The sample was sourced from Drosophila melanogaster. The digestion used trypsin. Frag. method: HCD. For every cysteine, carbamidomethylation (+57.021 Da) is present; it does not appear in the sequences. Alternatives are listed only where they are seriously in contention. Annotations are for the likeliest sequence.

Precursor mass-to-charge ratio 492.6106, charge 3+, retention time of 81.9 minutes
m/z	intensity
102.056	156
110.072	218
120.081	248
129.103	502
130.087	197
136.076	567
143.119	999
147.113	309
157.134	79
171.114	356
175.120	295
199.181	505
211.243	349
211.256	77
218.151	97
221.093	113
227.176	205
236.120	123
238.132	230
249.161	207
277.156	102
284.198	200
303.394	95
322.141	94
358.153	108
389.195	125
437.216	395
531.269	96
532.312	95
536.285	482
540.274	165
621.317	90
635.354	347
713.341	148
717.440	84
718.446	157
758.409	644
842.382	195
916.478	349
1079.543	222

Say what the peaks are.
{"immonium E": 102.056, "y1-H2O": 129.103, "y1-NH3": 130.087, "immonium Y": 136.076, "a2": 143.119, "y1": 147.113, "b2": 171.114, "internal IL-CO": 199.181, "internal IL": 227.176, "internal LY-CO": 249.161, "internal LY": 277.156, "b3": 284.198, "internal YGT": 322.141, "y9-H2O^2": 531.269, "y4": 532.312, "y9^2": 540.274, "y6": 758.409, "y8": 916.478, "y9": 1079.543}

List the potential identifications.
GILLYGTPEQKEK [0.99]
Another precursor seems to contribute: YGHVANAEVVFDR (3+), giving y1 175.120, b2 221.093, b3 358.153, y3 437.216, y4 536.285, y5 635.354, b7 713.341, b8 842.382